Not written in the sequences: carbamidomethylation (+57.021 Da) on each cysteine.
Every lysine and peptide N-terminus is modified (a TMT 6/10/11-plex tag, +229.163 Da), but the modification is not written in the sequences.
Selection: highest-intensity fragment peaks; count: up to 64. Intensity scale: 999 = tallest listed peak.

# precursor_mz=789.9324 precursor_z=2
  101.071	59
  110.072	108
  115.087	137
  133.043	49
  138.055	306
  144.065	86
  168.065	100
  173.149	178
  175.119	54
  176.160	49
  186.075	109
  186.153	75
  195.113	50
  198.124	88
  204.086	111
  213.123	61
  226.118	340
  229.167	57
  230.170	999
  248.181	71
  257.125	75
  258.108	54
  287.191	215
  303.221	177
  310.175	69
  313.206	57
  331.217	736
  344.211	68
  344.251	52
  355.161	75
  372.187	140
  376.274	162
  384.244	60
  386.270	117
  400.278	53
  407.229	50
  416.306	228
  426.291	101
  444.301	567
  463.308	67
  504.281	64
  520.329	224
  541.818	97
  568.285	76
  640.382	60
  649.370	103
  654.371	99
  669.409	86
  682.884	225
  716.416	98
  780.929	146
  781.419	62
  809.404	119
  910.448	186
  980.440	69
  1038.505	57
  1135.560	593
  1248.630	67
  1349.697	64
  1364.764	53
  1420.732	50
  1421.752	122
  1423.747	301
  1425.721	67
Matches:
1) TLPQTCEGSK - 0.99
PTMs: only the fixed ones
Mass error: +0.9 ppm
Bond coverage: 9 of 9
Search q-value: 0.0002
Taxon: Equus caballus
Precursor neutral mass: 1577.850 Da
Order not shown by the fragments: none
Ion assignments:
- y1+, 376.274
- y2+, 463.308
- y3+, 520.329
- y4+, 649.370
- y5+, 809.404
- y6+, 910.448
- y7+, 1038.505
- y8+, 1135.560
- y8++, 568.285
- y9+, 1248.630
- b1+, 331.217
- b2+, 444.301
- b4+, 669.409
- b2-H2O+, 426.291
- a1+, 303.221
- a2+, 416.306
- precursor-H2O++, 780.929
- precursor-NH3++, 781.419
- int(PQ-CO), 198.124
- int(PQ), 226.118
- Imm-Q, 101.071
- Imm-C(cam), 133.043
- intact tag, 230.170

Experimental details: Origin (species): Equus caballus. Experimental condition: material: saliva; mixed conditions: acute abdominal disease and healthy horses with pooled internal standard. enzyme=trypsin. Which instrument? Q Exactive Plus.